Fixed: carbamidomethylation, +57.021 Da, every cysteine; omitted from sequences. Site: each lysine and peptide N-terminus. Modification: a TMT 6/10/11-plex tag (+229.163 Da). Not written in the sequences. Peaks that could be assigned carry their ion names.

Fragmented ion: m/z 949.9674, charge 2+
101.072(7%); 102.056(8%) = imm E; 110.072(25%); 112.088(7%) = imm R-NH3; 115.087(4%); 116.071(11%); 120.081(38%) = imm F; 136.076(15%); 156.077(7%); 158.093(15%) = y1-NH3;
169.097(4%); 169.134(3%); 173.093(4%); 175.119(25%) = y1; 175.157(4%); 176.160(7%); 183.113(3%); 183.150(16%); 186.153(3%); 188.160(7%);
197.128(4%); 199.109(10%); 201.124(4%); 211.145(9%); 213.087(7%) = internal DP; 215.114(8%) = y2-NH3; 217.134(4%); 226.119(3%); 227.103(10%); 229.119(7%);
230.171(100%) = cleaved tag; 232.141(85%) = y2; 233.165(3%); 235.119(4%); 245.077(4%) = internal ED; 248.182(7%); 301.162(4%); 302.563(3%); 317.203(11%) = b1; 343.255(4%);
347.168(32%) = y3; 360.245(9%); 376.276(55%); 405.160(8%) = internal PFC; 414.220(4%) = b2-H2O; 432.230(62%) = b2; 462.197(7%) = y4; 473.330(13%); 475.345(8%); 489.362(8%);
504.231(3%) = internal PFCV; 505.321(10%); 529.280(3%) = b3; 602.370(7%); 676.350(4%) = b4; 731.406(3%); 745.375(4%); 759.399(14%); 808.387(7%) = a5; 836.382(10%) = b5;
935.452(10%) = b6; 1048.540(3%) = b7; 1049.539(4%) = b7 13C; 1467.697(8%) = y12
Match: SDPFCVLFIEDN(deam)GR
Confidence: 99%
Lower-ranked matches: nothing close
Mods: deamidation on N12
Backbone bonds with an ion: 11 of 13
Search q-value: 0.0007
From protein: Copine-2 (Cpne2, P59108)

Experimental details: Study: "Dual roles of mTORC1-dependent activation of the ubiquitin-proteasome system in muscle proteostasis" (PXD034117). The material is from Mus musculus. Recorded for this sample: material: skeletal muscle. Proteins were cut into peptides with trypsin. The peptides were measured on Q Exactive HF.